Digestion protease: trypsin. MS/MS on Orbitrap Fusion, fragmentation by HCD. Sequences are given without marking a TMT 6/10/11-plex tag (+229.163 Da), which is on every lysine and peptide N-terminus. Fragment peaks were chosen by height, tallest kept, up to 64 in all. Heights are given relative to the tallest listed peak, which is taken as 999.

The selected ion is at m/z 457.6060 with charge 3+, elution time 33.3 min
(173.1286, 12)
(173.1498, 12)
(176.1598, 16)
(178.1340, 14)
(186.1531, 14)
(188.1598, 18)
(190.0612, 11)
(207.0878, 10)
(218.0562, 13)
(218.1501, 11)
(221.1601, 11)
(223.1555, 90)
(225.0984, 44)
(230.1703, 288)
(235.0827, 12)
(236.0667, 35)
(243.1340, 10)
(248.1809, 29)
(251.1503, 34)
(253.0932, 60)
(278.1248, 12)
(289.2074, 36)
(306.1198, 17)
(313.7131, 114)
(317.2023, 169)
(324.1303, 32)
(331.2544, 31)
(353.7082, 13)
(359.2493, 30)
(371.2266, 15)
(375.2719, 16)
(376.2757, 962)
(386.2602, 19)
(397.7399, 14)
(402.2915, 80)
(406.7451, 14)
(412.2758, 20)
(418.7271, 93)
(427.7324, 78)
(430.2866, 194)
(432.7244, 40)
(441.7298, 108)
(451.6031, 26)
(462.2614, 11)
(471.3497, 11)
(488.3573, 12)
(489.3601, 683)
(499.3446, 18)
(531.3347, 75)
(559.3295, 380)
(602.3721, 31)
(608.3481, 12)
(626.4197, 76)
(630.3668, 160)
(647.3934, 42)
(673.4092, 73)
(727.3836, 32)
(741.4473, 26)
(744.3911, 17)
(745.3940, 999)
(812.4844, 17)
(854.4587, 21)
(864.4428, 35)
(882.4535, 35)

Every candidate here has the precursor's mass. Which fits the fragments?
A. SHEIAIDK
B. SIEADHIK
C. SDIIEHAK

SIEADHIK, labeled B. Matching the b and y ions to the spectrum gives 2 for A, 15 for B and 2 for C.

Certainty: 0.99
Peak assignments: 223.16: int. HI-CO; 225.10: int. DH-CO; 230.17: intact tag; 243.13: int. IE; 251.15: int. HI; 253.09: int. DH; 289.21: a1+; 313.71: y3++; 317.20: b1+; 324.13: int. ADH; 359.25: y1-NH3+; 371.23: y4++; 376.28: y1+; 397.74: y5-H2O++; 402.29: a2+; 406.75: y5++; 412.28: b2-H2O+; 430.29: b2+; 432.72: b6-H2O++; 441.73: b6++; 451.60: p-H2O+++; 462.26: y6-H2O++; 471.35: y2-H2O+; 489.36: y2+; 531.33: a3+; 559.33: b3+; 602.37: a4+; 626.42: y3+; 630.37: b4+; 727.38: b5-H2O+; 741.45: y4+; 745.39: b5+; 812.48: y5+; 854.46: a6+; 864.44: b6-H2O+; 882.45: b6+